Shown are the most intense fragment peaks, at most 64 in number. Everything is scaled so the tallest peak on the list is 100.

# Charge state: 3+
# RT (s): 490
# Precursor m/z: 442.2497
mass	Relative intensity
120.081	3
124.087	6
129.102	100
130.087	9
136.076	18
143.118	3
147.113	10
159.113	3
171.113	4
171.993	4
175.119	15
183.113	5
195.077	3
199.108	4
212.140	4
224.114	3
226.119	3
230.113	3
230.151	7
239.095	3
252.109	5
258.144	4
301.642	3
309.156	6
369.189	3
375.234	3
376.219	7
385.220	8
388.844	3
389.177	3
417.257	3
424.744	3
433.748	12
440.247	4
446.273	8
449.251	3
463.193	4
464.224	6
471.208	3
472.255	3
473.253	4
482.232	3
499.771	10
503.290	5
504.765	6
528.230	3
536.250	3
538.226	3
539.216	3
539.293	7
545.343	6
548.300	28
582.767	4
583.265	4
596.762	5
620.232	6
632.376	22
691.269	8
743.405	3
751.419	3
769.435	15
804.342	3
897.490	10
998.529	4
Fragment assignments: {"y1 +R": 175.119, "y3 +SL": 375.234, "y4 +A": 446.273, "y5 +V": 545.343, "y6 +S": 632.376, "y7 +H": 769.435, "y7²⁺": 385.220, "y8 +Q": 897.490, "y8²⁺": 449.251, "y9 +T": 998.529, "y9²⁺": 499.771, "y10²⁺ +P": 548.300, "b2 +TK": 230.151, "y7-H2O": 751.419, "y7-H2O²⁺": 376.219, "y8-H2O²⁺": 440.247, "y10-H2O²⁺": 539.293, "b2-H2O": 212.140, "internal-SVA": 258.144, "internal-PTQH": 464.224}
Peptide call: TKPTQHSVASLR - 98%
Elemental formula: C56H97N19O18 | Monoisotopic mass: 1323.7259 Da | Error: +1.0 ppm | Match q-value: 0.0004 | Observed mass: 1323.727 Da | Order not shown by the fragments: T1-K2, S10-L11

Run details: Digestion of the proteins employed trypsin. Recorded with HCD fragmentation (instrument: Q Exactive HF).